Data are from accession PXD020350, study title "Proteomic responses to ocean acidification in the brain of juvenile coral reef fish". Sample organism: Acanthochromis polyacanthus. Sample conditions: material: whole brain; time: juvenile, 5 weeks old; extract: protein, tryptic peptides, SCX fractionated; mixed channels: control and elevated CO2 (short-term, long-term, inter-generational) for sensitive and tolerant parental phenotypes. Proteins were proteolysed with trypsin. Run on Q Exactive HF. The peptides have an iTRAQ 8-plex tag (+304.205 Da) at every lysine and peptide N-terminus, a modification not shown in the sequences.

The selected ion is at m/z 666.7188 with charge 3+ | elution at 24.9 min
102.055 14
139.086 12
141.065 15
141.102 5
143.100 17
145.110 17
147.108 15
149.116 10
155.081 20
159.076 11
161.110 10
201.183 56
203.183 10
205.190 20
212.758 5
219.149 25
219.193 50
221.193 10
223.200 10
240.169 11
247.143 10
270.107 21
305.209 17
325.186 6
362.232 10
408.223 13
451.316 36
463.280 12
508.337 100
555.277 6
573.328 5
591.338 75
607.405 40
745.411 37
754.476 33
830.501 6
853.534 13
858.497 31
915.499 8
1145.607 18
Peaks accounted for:
508.34 y2
591.34 b3
607.41 y3
745.41 b5
451.32 y1
754.48 y4
858.50 b6
219.15 int VF-CO
155.08 int PG
1145.61 b9
305.21 cleaved tag
141.07 int GT-H2O
102.06 immonium E
853.53 y5
463.28 b2
159.08 int GT
247.14 int VF
362.23 b1
830.50 a6
325.19 int PGIG
555.28 int PGIGTE
573.33 b3-H2O
Top hit: GTQPGIGTEVFVGK (firm, 99%)
Modifications: only the fixed ones
Chemical formula: C76[13C]14H148N22[15N]2O26
Matched intensity: 64%
Backbone bonds with an ion: 10 of 13
Measured neutral mass: 1997.135 Da
Order not shown by the fragments: P4-G5, G7-E9